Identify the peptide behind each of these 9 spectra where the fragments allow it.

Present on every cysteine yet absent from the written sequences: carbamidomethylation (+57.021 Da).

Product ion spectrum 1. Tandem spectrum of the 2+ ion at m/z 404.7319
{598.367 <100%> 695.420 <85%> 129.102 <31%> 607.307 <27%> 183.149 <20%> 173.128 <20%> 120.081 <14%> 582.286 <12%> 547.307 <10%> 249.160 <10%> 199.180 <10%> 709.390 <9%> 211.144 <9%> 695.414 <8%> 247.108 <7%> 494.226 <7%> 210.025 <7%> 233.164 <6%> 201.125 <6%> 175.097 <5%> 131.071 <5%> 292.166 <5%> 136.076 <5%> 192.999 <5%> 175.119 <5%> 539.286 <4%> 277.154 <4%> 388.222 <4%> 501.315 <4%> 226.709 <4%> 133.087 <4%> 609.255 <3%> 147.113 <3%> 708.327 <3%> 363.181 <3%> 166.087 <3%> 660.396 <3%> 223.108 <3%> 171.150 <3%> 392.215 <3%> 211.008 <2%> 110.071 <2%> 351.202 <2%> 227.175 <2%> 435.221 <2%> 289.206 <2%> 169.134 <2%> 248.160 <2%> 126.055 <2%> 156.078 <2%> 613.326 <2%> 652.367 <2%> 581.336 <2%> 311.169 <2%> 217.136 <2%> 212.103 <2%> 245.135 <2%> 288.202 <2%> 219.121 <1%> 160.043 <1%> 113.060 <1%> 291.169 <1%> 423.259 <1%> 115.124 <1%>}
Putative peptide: VGIFGSTK - 90%
Modifications: none; Molecular formula: C37H61N9O11; Matched intensity: 13%
Fragment annotation:
{598.367 <100%>(?) 695.420 <85%>(?) 129.102 <31%>(a2) 607.307 <27%>(?) 183.149 <20%>(?) 173.128 <20%>(?) 120.081 <14%>(F immonium) 582.286 <12%>(?) 547.307 <10%>(?) 249.160 <10%>(?) 199.180 <10%>(?) 709.390 <9%>(y7) 211.144 <9%>(?) 695.414 <8%>(?) 247.108 <7%>(?) 494.226 <7%>(?) 210.025 <7%>(?) 233.164 <6%>(?) 201.125 <6%>(?) 175.097 <5%>(?) 131.071 <5%>(?) 292.166 <5%>(?) 136.076 <5%>(?) 192.999 <5%>(?) 175.119 <5%>(?) 539.286 <4%>(y5) 277.154 <4%>(?) 388.222 <4%>(?) 501.315 <4%>(?) 226.709 <4%>(?) 133.087 <4%>(?) 609.255 <3%>(?) 147.113 <3%>(y1) 708.327 <3%>(?) 363.181 <3%>(?) 166.087 <3%>(?) 660.396 <3%>(?) 223.108 <3%>(?) 171.150 <3%>(?) 392.215 <3%>(y4) 211.008 <2%>(?) 110.071 <2%>(?) 351.202 <2%>(?) 227.175 <2%>(?) 435.221 <2%>(?) 289.206 <2%>(?) 169.134 <2%>(?) 248.160 <2%>(y2) 126.055 <2%>(?) 156.078 <2%>(?) 613.326 <2%>(?) 652.367 <2%>(y6) 581.336 <2%>(?) 311.169 <2%>(?) 217.136 <2%>(?) 212.103 <2%>(?) 245.135 <2%>(?) 288.202 <2%>(?) 219.121 <1%>(?) 160.043 <1%>(?) 113.060 <1%>(?) 291.169 <1%>(?) 423.259 <1%>(?) 115.124 <1%>(?)}

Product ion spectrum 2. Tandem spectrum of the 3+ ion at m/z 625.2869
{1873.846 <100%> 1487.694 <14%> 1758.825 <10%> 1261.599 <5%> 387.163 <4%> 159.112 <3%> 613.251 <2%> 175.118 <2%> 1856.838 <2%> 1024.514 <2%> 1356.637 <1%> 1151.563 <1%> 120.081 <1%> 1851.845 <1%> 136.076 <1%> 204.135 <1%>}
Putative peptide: DRDPEAQFEMPYVVR, carrying a sodium ion in place of a proton (+21.982 Da) at an undetermined site - 35%
Fragment annotation:
{1873.846 <100%>(prec) 1487.694 <14%>(y12) 1758.825 <10%>(y14) 1261.599 <5%>(y10) 387.163 <4%>(b3) 159.112 <3%>(?) 613.251 <2%>(b5) 175.118 <2%>(y1) 1856.838 <2%>(?) 1024.514 <2%>(?) 1356.637 <1%>(?) 1151.563 <1%>(?) 120.081 <1%>(F immonium) 1851.845 <1%>(?) 136.076 <1%>(Y immonium) 204.135 <1%>(?)}

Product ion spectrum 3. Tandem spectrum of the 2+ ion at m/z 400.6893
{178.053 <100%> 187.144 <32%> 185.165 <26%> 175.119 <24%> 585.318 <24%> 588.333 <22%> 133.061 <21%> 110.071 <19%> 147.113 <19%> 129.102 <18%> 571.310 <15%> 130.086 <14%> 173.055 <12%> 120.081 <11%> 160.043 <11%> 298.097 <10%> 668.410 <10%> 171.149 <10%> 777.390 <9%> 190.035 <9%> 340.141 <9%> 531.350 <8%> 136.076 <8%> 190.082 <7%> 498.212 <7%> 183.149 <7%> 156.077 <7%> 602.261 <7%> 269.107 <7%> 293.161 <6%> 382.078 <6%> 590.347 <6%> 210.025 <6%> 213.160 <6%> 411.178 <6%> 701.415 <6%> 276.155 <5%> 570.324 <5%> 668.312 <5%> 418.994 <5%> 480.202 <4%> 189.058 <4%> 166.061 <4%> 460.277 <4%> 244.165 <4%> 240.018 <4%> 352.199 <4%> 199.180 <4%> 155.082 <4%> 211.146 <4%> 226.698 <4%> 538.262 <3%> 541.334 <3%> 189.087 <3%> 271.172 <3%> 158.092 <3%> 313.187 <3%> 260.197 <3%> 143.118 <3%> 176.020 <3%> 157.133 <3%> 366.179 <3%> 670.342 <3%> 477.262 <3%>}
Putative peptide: CHLSLGN - 65%
Fragment annotation:
{178.053 <100%>(?) 187.144 <32%>(?) 185.165 <26%>(?) 175.119 <24%>(?) 585.318 <24%>(?) 588.333 <22%>(?) 133.061 <21%>(y1) 110.071 <19%>(H immonium) 147.113 <19%>(?) 129.102 <18%>(?) 571.310 <15%>(?) 130.086 <14%>(?) 173.055 <12%>(y2-NH3) 120.081 <11%>(?) 160.043 <11%>(?) 298.097 <10%>(b2) 668.410 <10%>(?) 171.149 <10%>(?) 777.390 <9%>(?) 190.035 <9%>(?) 340.141 <9%>(?) 531.350 <8%>(?) 136.076 <8%>(?) 190.082 <7%>(y2) 498.212 <7%>(b4) 183.149 <7%>(?) 156.077 <7%>(?) 602.261 <7%>(?) 269.107 <7%>(?) 293.161 <6%>(?) 382.078 <6%>(?) 590.347 <6%>(?) 210.025 <6%>(?) 213.160 <6%>(?) 411.178 <6%>(b3) 701.415 <6%>(?) 276.155 <5%>(?) 570.324 <5%>(?) 668.312 <5%>(b6) 418.994 <5%>(?) 480.202 <4%>(b4-H2O) 189.058 <4%>(?) 166.061 <4%>(?) 460.277 <4%>(?) 244.165 <4%>(?) 240.018 <4%>(?) 352.199 <4%>(?) 199.180 <4%>(?) 155.082 <4%>(?) 211.146 <4%>(?) 226.698 <4%>(?) 538.262 <3%>(?) 541.334 <3%>(?) 189.087 <3%>(?) 271.172 <3%>(?) 158.092 <3%>(?) 313.187 <3%>(?) 260.197 <3%>(?) 143.118 <3%>(?) 176.020 <3%>(?) 157.133 <3%>(?) 366.179 <3%>(?) 670.342 <3%>(?) 477.262 <3%>(?)}

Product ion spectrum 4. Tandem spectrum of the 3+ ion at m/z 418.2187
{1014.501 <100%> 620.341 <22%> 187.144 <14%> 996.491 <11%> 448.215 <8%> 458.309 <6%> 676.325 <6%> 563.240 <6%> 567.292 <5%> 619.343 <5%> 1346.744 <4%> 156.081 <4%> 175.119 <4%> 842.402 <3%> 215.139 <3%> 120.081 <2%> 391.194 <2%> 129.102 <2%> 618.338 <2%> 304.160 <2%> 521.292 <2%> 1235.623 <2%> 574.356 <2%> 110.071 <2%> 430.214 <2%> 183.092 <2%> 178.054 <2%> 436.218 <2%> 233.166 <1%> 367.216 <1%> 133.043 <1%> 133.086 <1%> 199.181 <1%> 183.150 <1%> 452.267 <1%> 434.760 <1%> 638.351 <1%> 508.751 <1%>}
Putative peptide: LFMIDLAGSER picked at isotope +1 - 70%
Fragment annotation:
{1014.501 <100%>(?) 620.341 <22%>(?) 187.144 <14%>(?) 996.491 <11%>(?) 448.215 <8%>(y4) 458.309 <6%>(?) 676.325 <6%>(?) 563.240 <6%>(?) 567.292 <5%>(?) 619.343 <5%>(?) 1346.744 <4%>(?) 156.081 <4%>(?) 175.119 <4%>(y1) 842.402 <3%>(?) 215.139 <3%>(?) 120.081 <2%>(F immonium) 391.194 <2%>(y3) 129.102 <2%>(?) 618.338 <2%>(?) 304.160 <2%>(y2) 521.292 <2%>(?) 1235.623 <2%>(?) 574.356 <2%>(?) 110.071 <2%>(?) 430.214 <2%>(?) 183.092 <2%>(?) 178.054 <2%>(?) 436.218 <2%>(?) 233.166 <1%>(a2) 367.216 <1%>(?) 133.043 <1%>(?) 133.086 <1%>(?) 199.181 <1%>(?) 183.150 <1%>(?) 452.267 <1%>(?) 434.760 <1%>(?) 638.351 <1%>(?) 508.751 <1%>(?)}

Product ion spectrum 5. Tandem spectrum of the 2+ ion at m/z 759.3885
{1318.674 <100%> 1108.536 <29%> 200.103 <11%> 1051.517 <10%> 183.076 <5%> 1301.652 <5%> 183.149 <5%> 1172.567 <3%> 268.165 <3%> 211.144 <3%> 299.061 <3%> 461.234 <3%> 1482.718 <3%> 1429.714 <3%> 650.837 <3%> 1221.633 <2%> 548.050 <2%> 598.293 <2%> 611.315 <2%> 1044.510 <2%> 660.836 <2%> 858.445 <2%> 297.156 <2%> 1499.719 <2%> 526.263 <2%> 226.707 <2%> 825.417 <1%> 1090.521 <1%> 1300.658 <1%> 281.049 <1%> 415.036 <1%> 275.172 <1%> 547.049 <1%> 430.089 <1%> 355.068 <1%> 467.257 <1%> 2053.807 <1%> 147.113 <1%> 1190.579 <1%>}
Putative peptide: AQPLGPENLHGEQK - 99%
Modifications: none; Molecular formula: C65H104N20O22; Matched intensity: 87%
Fragment annotation:
{1318.674 <100%>(y12) 1108.536 <29%>(y10) 200.103 <11%>(b2) 1051.517 <10%>(y9) 183.076 <5%>(b2-NH3) 1301.652 <5%>(y12-NH3) 183.149 <5%>(internal PL-CO) 1172.567 <3%>(?) 268.165 <3%>(internal PLG) 211.144 <3%>(internal PL) 299.061 <3%>(?) 461.234 <3%>(y4) 1482.718 <3%>(?) 1429.714 <3%>(y13-NH3) 650.837 <3%>(y12-H2O^2) 1221.633 <2%>(y11) 548.050 <2%>(?) 598.293 <2%>(y5) 611.315 <2%>(y11^2) 1044.510 <2%>(?) 660.836 <2%>(?) 858.445 <2%>(?) 297.156 <2%>(b3) 1499.719 <2%>(?) 526.263 <2%>(y9^2) 226.707 <2%>(?) 825.417 <1%>(y7) 1090.521 <1%>(y10-H2O) 1300.658 <1%>(y12-H2O) 281.049 <1%>(?) 415.036 <1%>(?) 275.172 <1%>(y2) 547.049 <1%>(?) 430.089 <1%>(?) 355.068 <1%>(?) 467.257 <1%>(b5) 2053.807 <1%>(?) 147.113 <1%>(y1) 1190.579 <1%>(?)}

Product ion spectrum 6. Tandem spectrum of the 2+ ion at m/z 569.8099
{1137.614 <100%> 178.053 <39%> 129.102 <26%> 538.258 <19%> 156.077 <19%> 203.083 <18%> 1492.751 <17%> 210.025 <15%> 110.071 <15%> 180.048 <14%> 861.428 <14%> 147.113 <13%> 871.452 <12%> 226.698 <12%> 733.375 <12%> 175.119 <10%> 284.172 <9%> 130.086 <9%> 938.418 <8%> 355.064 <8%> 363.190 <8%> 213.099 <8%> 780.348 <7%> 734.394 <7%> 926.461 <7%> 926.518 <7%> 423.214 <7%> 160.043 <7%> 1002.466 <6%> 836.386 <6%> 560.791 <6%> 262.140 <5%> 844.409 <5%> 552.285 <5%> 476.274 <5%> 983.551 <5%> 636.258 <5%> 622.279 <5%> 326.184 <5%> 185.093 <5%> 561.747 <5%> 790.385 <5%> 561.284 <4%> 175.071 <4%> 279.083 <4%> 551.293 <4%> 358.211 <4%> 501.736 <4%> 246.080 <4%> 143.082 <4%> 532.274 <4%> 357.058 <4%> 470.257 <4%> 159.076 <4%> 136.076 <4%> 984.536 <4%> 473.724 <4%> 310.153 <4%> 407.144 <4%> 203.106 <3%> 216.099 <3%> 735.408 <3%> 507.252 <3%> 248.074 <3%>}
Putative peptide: GPLHHATVLGH - 80%
Fragment annotation:
{1137.614 <100%>(?) 178.053 <39%>(?) 129.102 <26%>(?) 538.258 <19%>(?) 156.077 <19%>(y1) 203.083 <18%>(?) 1492.751 <17%>(?) 210.025 <15%>(?) 110.071 <15%>(H immonium) 180.048 <14%>(?) 861.428 <14%>(?) 147.113 <13%>(?) 871.452 <12%>(y8) 226.698 <12%>(?) 733.375 <12%>(?) 175.119 <10%>(?) 284.172 <9%>(?) 130.086 <9%>(?) 938.418 <8%>(?) 355.064 <8%>(?) 363.190 <8%>(?) 213.099 <8%>(y2) 780.348 <7%>(?) 734.394 <7%>(y7) 926.461 <7%>(?) 926.518 <7%>(b9) 423.214 <7%>(?) 160.043 <7%>(?) 1002.466 <6%>(?) 836.386 <6%>(?) 560.791 <6%>(?) 262.140 <5%>(?) 844.409 <5%>(?) 552.285 <5%>(?) 476.274 <5%>(?) 983.551 <5%>(b10) 636.258 <5%>(?) 622.279 <5%>(?) 326.184 <5%>(y3) 185.093 <5%>(?) 561.747 <5%>(?) 790.385 <5%>(?) 561.284 <4%>(?) 175.071 <4%>(?) 279.083 <4%>(?) 551.293 <4%>(?) 358.211 <4%>(?) 501.736 <4%>(?) 246.080 <4%>(?) 143.082 <4%>(?) 532.274 <4%>(?) 357.058 <4%>(?) 470.257 <4%>(?) 159.076 <4%>(?) 136.076 <4%>(?) 984.536 <4%>(y9) 473.724 <4%>(?) 310.153 <4%>(?) 407.144 <4%>(?) 203.106 <3%>(?) 216.099 <3%>(?) 735.408 <3%>(?) 507.252 <3%>(?) 248.074 <3%>(?)}

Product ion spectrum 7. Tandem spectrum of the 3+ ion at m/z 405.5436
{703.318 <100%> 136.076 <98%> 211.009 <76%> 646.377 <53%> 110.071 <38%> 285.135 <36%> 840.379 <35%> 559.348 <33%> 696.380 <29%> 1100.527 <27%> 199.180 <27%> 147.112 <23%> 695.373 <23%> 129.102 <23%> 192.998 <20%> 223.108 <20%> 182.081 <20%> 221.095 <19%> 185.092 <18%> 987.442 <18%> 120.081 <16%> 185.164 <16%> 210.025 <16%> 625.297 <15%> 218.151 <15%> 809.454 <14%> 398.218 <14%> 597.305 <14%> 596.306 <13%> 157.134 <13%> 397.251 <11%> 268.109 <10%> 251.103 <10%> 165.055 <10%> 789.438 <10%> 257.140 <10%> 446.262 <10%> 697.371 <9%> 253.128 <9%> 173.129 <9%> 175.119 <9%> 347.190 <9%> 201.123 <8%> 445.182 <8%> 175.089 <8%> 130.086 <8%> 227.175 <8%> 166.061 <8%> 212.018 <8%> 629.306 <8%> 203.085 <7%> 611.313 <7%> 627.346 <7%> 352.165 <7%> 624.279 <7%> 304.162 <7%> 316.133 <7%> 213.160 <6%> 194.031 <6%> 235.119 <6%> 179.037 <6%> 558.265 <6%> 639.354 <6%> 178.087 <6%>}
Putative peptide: LLFHPNCGQK picked at isotope +1 - 98%
Modifications: only the fixed ones; Molecular formula: C54H84N16O14S; Matched intensity: 30%
Fragment annotation:
{703.318 <100%>(y6) 136.076 <98%>(?) 211.009 <76%>(?) 646.377 <53%>(?) 110.071 <38%>(H immonium) 285.135 <36%>(?) 840.379 <35%>(y7) 559.348 <33%>(?) 696.380 <29%>(?) 1100.527 <27%>(y9) 199.180 <27%>(a2) 147.112 <23%>(y1) 695.373 <23%>(?) 129.102 <23%>(y1-H2O) 192.998 <20%>(?) 223.108 <20%>(?) 182.081 <20%>(?) 221.095 <19%>(?) 185.092 <18%>(?) 987.442 <18%>(y8) 120.081 <16%>(F immonium) 185.164 <16%>(?) 210.025 <16%>(?) 625.297 <15%>(?) 218.151 <15%>(?) 809.454 <14%>(?) 398.218 <14%>(internal LFH) 597.305 <14%>(?) 596.306 <13%>(?) 157.134 <13%>(?) 397.251 <11%>(?) 268.109 <10%>(?) 251.103 <10%>(?) 165.055 <10%>(?) 789.438 <10%>(?) 257.140 <10%>(?) 446.262 <10%>(?) 697.371 <9%>(?) 253.128 <9%>(?) 173.129 <9%>(?) 175.119 <9%>(?) 347.190 <9%>(?) 201.123 <8%>(?) 445.182 <8%>(?) 175.089 <8%>(?) 130.086 <8%>(y1-NH3) 227.175 <8%>(b2) 166.061 <8%>(?) 212.018 <8%>(?) 629.306 <8%>(?) 203.085 <7%>(?) 611.313 <7%>(?) 627.346 <7%>(?) 352.165 <7%>(y6^2) 624.279 <7%>(?) 304.162 <7%>(?) 316.133 <7%>(?) 213.160 <6%>(?) 194.031 <6%>(?) 235.119 <6%>(?) 179.037 <6%>(?) 558.265 <6%>(?) 639.354 <6%>(?) 178.087 <6%>(?)}

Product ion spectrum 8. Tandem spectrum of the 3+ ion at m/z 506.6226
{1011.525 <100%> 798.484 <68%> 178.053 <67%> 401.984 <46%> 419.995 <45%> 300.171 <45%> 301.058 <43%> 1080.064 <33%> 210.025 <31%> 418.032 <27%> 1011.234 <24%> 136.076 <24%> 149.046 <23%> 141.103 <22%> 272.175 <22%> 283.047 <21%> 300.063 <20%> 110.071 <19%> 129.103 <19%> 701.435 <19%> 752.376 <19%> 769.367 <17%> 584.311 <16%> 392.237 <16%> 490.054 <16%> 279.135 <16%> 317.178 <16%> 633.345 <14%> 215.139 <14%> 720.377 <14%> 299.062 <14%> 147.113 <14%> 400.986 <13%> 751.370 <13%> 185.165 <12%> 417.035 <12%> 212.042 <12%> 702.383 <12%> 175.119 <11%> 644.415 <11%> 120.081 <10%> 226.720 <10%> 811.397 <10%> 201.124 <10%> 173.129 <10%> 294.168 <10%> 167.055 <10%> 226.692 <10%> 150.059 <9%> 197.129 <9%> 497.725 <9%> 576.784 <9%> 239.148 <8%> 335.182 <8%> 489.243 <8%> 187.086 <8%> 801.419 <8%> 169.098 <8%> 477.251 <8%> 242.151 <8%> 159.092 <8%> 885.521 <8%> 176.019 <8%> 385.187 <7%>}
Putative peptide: HRPIESPGGSVLLR - 90%
Modifications: none; Molecular formula: C66H112N22O19; Matched intensity: 16%
Fragment annotation:
{1011.525 <100%>(?) 798.484 <68%>(y8) 178.053 <67%>(?) 401.984 <46%>(?) 419.995 <45%>(?) 300.171 <45%>(?) 301.058 <43%>(?) 1080.064 <33%>(?) 210.025 <31%>(?) 418.032 <27%>(?) 1011.234 <24%>(?) 136.076 <24%>(?) 149.046 <23%>(?) 141.103 <22%>(?) 272.175 <22%>(?) 283.047 <21%>(?) 300.063 <20%>(?) 110.071 <19%>(H immonium) 129.103 <19%>(?) 701.435 <19%>(y7) 752.376 <19%>(?) 769.367 <17%>(?) 584.311 <16%>(?) 392.237 <16%>(?) 490.054 <16%>(?) 279.135 <16%>(?) 317.178 <16%>(b5^2) 633.345 <14%>(b5) 215.139 <14%>(?) 720.377 <14%>(b6) 299.062 <14%>(?) 147.113 <14%>(?) 400.986 <13%>(?) 751.370 <13%>(?) 185.165 <12%>(?) 417.035 <12%>(?) 212.042 <12%>(?) 702.383 <12%>(?) 175.119 <11%>(y1) 644.415 <11%>(y6) 120.081 <10%>(?) 226.720 <10%>(?) 811.397 <10%>(?) 201.124 <10%>(?) 173.129 <10%>(?) 294.168 <10%>(b2) 167.055 <10%>(?) 226.692 <10%>(?) 150.059 <9%>(?) 197.129 <9%>(?) 497.725 <9%>(?) 576.784 <9%>(?) 239.148 <8%>(?) 335.182 <8%>(?) 489.243 <8%>(?) 187.086 <8%>(?) 801.419 <8%>(?) 169.098 <8%>(?) 477.251 <8%>(?) 242.151 <8%>(?) 159.092 <8%>(?) 885.521 <8%>(y9) 176.019 <8%>(?) 385.187 <7%>(?)}

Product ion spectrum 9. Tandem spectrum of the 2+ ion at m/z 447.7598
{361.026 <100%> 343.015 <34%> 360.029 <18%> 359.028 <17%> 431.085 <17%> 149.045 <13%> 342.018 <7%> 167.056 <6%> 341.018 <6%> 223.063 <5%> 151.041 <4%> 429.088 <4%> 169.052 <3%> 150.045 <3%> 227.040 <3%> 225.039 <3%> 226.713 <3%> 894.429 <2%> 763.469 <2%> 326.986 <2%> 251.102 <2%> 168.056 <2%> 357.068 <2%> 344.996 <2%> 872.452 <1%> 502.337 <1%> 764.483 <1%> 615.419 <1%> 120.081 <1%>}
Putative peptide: MGILGIYK - 55%
Fragment annotation:
{361.026 <100%>(?) 343.015 <34%>(?) 360.029 <18%>(?) 359.028 <17%>(?) 431.085 <17%>(?) 149.045 <13%>(?) 342.018 <7%>(?) 167.056 <6%>(?) 341.018 <6%>(?) 223.063 <5%>(?) 151.041 <4%>(?) 429.088 <4%>(?) 169.052 <3%>(?) 150.045 <3%>(?) 227.040 <3%>(?) 225.039 <3%>(?) 226.713 <3%>(?) 894.429 <2%>(?) 763.469 <2%>(y7) 326.986 <2%>(?) 251.102 <2%>(?) 168.056 <2%>(?) 357.068 <2%>(?) 344.996 <2%>(?) 872.452 <1%>(?) 502.337 <1%>(?) 764.483 <1%>(?) 615.419 <1%>(?) 120.081 <1%>(?)}

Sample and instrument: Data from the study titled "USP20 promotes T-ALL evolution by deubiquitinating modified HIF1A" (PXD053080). organism=Homo sapiens. Digestion of the proteins employed trypsin. Instrument used: Orbitrap Exploris 480. The peak lists were processed by MaxQuant, which moves fragments of known charge to their 1+ m/z.